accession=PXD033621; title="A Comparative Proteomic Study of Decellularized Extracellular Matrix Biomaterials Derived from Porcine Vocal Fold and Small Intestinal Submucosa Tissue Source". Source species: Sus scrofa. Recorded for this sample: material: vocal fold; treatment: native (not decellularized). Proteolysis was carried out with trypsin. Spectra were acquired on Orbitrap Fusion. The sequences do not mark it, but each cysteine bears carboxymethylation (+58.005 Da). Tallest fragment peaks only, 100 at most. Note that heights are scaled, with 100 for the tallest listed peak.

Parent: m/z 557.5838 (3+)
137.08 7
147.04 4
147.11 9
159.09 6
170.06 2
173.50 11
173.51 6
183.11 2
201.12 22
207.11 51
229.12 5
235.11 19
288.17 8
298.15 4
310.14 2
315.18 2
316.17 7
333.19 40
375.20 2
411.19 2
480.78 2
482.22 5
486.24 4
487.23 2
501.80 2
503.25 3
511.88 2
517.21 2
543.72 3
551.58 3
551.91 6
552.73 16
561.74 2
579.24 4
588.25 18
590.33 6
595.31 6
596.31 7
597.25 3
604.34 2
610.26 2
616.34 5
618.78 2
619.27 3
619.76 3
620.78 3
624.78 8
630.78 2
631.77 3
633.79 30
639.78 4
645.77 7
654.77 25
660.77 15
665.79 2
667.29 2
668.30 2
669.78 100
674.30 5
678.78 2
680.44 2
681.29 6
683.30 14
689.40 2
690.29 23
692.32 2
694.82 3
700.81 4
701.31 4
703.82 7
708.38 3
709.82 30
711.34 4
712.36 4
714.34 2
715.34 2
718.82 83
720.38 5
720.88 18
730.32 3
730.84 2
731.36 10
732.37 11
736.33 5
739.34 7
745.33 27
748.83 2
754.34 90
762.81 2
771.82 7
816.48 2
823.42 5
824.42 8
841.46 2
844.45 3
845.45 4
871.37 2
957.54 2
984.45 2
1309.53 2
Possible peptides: unidentified
Measured neutral mass: 1669.730 Da